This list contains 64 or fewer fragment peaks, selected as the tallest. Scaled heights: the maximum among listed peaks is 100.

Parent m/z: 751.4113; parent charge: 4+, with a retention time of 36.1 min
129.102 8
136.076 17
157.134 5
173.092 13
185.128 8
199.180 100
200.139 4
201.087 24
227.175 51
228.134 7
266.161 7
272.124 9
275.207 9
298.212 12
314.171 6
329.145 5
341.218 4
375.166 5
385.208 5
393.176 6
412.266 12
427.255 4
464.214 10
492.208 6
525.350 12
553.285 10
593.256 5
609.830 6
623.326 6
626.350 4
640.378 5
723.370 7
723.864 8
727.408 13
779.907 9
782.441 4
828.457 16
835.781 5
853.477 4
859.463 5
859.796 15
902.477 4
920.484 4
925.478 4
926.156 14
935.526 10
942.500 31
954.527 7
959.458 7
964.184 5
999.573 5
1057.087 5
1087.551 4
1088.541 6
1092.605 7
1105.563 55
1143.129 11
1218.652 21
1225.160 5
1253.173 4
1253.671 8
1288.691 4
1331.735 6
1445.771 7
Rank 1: LLAEAGYTADKPLTINLLYNTSDLHKK
P(correct): 99%
Lower-ranked matches: -
Protein's organism: Escherichia coli
Neutral mass: 3001.616 Da
Residues the ladder does not order: G6-Y7, P12-I15
Peaks accounted for: 129.102: y1-18, 136.076: Y immonium, 157.134: int(LA-28), 173.092: int(TA), 185.128: int(LA), 199.180: a2, 200.139: int(IN-28), 201.087: int(AE), 227.175: b2, 228.134: int(IN), 266.161: int(HK), 272.124: int(AEA), 275.207: y2, 298.212: b3, 314.171: int(LAE), 329.145: int(AEAG), 341.218: int(INL), 385.208: int(LAEA), 393.176: int(AGYT), 412.266: y3, 427.255: b4, 525.350: y4, 553.285: y9^2, 609.830: y10^2, 640.378: y5, 727.408: y6, 828.457: y7, 835.781: y22^3, 859.463: y23^3, 859.796: y23^3 iso1, 902.477: y24^3, 925.478: y8-17, 926.156: y25^3, 935.526: y16^2, 942.500: y8, 999.573: y17^2, 1057.087: y18^2, 1087.551: y9-18, 1088.541: y9-17, 1092.605: y19^2, 1105.563: y9, 1143.129: y20^2, 1218.652: y10, 1253.173: y22^2, 1253.671: y22^2 iso1, 1288.691: y23^2, 1331.735: y11, 1445.771: y12

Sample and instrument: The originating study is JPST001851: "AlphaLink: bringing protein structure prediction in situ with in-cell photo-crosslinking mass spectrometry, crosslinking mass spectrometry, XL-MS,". The sample was taken from Escherichia coli. Conditions of this sample: run type: fraction series; strain: K12; material: cells; treatment: photo-leucine labelling and in-cell UV crosslinking; dose: 0.75 mM photo-leucine; time: 22 h growth; medium: M9 minimal medium with 0.2% glucose; extract: membrane fraction, crosslinked peptides enriched by SCX and SEC; fraction: SCX20_SEC6. Proteolytic enzyme: trypsin. Spectra were acquired on Orbitrap Fusion Lumos.